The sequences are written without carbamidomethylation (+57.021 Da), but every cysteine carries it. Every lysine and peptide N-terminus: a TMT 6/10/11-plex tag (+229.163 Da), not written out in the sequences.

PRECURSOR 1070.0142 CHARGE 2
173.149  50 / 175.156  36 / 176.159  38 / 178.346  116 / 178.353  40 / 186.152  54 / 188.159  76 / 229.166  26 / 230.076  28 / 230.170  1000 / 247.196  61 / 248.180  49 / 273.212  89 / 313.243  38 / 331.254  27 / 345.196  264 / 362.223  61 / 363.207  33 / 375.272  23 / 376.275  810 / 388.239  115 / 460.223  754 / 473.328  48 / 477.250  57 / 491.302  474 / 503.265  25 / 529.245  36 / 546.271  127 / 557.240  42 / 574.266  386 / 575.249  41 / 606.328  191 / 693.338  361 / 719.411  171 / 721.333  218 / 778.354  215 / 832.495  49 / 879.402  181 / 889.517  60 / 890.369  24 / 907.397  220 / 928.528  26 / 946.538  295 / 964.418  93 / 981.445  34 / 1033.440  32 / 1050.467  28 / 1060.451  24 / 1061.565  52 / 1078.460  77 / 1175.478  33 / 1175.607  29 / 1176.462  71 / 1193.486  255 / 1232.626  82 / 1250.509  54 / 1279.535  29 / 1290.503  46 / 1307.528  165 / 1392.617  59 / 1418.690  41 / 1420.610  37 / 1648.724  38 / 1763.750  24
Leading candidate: DDNFGEGNDGGILDDK
How sure: firm, 99%
Other contenders: -
Mods: only the fixed ones
Molecular formula: C84[13C]8H141N21[15N]2O35
Error: -1.5 ppm
Matched intensity: 86%
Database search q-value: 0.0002
Measured neutral mass: 2138.014 Da
Order taken from the database: none
Peak annotations: y1 at 376.275; y2 at 491.302; y3 at 606.328; y4 at 719.411; y5 at 832.495; y6 at 889.517; y7 at 946.538; y8 at 1061.565; y9 at 1175.607; y10 at 1232.626; y12 at 1418.690; b1 at 345.196; b2 at 460.223; b3 at 574.266; b4 at 721.333; b5 at 778.354; b6 at 907.397; b7 at 964.418; b8 at 1078.460; b9 at 1193.486; b10 at 1250.509; b11 at 1307.528; b12 at 1420.610; b14 at 1648.724; b15 at 1763.750; y7-H2O at 928.528; b3-NH3 at 557.240; b6-NH3 at 890.369; b8-H2O at 1060.451; b9-H2O at 1175.478; b9-NH3 at 1176.462; b11-NH3 at 1290.503; a3 at 546.271; a4 at 693.338; a6 at 879.402; a8 at 1050.467; a11 at 1279.535; a12 at 1392.617; internal DN at 230.076; intact tag at 230.170

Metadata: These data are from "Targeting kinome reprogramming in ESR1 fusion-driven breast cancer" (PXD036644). Organisms in this study: Homo sapiens and Mus musculus. Conditions of this sample: material: patient-derived xenograft tumor; clinical group: ER-positive breast cancer; fraction: 04. The proteins had been digested by trypsin. Spectra from LTQ Orbitrap, fragmentation method HCD.